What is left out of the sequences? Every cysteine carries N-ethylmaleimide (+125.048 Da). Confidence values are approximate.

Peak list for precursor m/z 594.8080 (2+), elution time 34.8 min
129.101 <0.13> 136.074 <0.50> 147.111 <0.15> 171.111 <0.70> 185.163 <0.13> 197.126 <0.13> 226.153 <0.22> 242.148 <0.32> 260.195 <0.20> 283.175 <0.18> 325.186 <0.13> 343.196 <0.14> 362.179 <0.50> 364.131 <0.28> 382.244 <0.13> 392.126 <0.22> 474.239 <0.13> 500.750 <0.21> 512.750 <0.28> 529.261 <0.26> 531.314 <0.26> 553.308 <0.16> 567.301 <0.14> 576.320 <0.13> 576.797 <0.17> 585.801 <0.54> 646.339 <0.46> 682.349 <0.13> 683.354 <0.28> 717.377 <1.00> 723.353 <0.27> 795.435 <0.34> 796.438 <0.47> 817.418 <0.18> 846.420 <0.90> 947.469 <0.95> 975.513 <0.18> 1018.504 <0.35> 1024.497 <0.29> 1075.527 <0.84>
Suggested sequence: LGATEADAAEIK
Confidence: almost certain
Not ruled out: n/a
PTMs: none; Chemical formula: C50H85N13O20; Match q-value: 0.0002; Observed mass: 1187.601 Da; Residues the ladder does not order: A8-E10
Peak assignments: {"717.377": "y7+", "947.469": "y9+", "846.420": "y8+", "1075.527": "y11+", "171.111": "b2+", "585.801": "p-H2O++", "646.339": "y6+", "1018.504": "y10+", "242.148": "b3+", "1024.497": "b11-H2O+", "531.314": "y5+", "529.261": "y11-H2O++", "500.750": "y10-H2O++", "260.195": "y2+", "147.111": "y1+", "343.196": "b4+", "325.186": "b4-H2O+", "474.239": "y9++", "129.101": "y1-H2O+"}

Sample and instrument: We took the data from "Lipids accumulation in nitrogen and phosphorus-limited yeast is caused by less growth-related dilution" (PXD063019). The study covers Yarrowia lipolytica and Rhodotorula toruloides. Sample conditions: strain: IFO0880; material: cells; method: label-free data-dependent acquisition, Orbitrap Fusion Lumos. The digestion used trypsin. Which fragmentation method? HCD.